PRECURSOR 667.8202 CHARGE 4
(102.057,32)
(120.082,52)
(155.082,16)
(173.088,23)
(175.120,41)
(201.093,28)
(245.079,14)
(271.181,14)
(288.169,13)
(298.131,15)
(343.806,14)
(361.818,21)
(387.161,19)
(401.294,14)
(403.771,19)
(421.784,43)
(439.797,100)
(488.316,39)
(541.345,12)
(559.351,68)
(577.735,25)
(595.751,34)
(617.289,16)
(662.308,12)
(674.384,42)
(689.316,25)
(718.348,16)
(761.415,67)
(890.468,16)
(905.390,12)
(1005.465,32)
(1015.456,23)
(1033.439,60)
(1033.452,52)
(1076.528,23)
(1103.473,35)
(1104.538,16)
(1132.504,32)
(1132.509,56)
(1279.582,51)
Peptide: AGTNAHHGTGEVFIAEADESDASLLR (confidence 0.99)
Formula: C112H174N34O42
Theoretical neutral mass: 2667.2525 Da
Matched intensity: 53%
Backbone bonds with an ion: 13 of 25
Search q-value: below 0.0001
Protein's organism: Corynebacterium glutamicum
Stretches of unproven order: A1-H7, G8-E11, I14-E16
Fragment matches: 102.057 is immonium E, 120.082 is immonium F, 175.120 is y1, 245.079 is DE internal, 271.181 is y2-NH3, 401.294 is y3, 488.316 is y4, 541.345 is y5-H2O, 559.351 is y5, 674.384 is y6, 689.316 is b7, 761.415 is y7, 890.468 is y8, 1005.465 is y9, 1033.439 is b11, 1076.528 is y10, 1132.509 is b12, 1279.582 is b13

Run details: Organism of origin: Corynebacterium glutamicum ATCC 13032. Conditions of this sample: strain: ATCC 13032; genotype: wild type; material: cells; medium: glucose minimal medium; time: late exponential phase; treatment: regular iron; dose: 36 µM iron. The sample was digested using trypsin. Acquisition was done on TripleTOF 6600.